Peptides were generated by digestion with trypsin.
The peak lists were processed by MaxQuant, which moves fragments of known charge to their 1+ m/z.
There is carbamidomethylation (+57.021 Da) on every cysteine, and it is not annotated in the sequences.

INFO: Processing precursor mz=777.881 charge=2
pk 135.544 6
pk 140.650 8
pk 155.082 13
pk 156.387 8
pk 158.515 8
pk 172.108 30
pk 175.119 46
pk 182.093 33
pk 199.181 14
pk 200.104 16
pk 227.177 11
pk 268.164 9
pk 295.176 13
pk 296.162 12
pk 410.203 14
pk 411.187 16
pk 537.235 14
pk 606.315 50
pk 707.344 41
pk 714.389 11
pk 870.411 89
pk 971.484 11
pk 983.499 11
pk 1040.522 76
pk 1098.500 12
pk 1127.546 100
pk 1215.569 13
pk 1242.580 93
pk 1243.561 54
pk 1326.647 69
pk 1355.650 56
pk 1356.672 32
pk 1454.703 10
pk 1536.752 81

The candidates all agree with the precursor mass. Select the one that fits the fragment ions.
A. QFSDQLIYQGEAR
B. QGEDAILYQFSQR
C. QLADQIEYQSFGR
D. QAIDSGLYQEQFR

D, sequence QAIDSGLYQEQFR. Totals of matched b and y ions: 1 for A, 1 for B, 3 for C and 9 for D.

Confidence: firm
Matched peaks:
- 172.108: a2
- 175.119: y1
- 182.093: b2-H2O
- 200.104: b2
- 295.176: b3-H2O
- 296.162: b3-NH3
- 410.203: b4-H2O
- 411.187: b4-NH3
- 707.344: y5
- 870.411: y6
- 983.499: y7
- 1040.522: y8
- 1127.546: y9
- 1215.569: b11-H2O
- 1242.580: y10
- 1355.650: y11